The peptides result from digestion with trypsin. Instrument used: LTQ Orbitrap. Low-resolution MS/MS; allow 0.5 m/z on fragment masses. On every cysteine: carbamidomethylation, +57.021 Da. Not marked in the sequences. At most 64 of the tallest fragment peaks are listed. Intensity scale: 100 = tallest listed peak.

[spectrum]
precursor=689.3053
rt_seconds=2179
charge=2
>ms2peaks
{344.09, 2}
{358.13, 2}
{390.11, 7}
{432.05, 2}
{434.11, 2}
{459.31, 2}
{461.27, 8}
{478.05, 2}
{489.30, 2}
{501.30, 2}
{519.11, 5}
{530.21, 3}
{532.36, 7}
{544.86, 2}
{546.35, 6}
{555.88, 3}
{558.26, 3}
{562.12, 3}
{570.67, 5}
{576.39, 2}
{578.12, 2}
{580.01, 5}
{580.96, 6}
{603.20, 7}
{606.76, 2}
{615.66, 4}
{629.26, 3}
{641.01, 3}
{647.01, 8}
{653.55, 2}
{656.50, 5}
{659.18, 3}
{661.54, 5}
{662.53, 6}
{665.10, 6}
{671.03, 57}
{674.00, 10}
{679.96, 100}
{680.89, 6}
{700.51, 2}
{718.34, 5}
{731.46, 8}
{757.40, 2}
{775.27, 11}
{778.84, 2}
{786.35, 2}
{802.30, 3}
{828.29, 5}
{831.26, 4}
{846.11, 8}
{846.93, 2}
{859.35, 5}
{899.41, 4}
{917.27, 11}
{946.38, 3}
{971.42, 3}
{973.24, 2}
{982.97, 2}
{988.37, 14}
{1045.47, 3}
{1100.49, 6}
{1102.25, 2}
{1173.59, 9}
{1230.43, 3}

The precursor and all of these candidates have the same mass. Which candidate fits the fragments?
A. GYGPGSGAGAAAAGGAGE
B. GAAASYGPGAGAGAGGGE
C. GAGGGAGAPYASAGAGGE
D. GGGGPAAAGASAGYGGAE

Best fit: A
Count of matched b and y ions: 22 for A, 6 for B, 7 for C and 3 for D.

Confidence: 99%
Marked peaks: y5 390.11; y6 461.27; y7 532.36; y8 603.20; y9 674.00; y10 731.46; y11 802.30; y12 859.35; y13 946.38; y15 1100.49; b6 519.11; b8 647.01; b10 775.27; b11 846.11; b12 917.27; b13 988.37; b14 1045.47; b16 1173.59; b17 1230.43; b6-18 501.30; b7-18 558.26; b8-18 629.26; b10-18 757.40; b11-18 828.29; b12-18 899.41; prec-18(2+) 679.96; b11 M+1 846.93